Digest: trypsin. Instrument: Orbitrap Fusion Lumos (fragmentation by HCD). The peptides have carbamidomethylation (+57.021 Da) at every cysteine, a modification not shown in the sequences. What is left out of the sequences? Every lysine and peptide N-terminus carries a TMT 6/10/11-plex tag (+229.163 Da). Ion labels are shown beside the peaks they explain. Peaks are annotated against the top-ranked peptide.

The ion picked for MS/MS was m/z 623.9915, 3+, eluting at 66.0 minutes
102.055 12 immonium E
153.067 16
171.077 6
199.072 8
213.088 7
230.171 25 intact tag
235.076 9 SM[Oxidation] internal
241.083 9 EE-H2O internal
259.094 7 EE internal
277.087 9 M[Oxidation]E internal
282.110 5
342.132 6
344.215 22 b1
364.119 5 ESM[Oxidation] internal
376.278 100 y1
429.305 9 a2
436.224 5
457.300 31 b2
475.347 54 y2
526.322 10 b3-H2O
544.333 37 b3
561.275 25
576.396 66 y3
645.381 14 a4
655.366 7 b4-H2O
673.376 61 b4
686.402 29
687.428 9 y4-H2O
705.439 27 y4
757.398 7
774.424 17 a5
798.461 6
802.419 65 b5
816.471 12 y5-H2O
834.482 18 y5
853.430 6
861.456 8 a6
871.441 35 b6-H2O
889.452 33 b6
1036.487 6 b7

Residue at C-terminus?
K, lysine.

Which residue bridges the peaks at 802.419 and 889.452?
They sit 87.033 apart, and that matches serine (S) (residue mass 87.032).

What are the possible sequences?
NLSEESM[Oxidation]EETVK [0.99]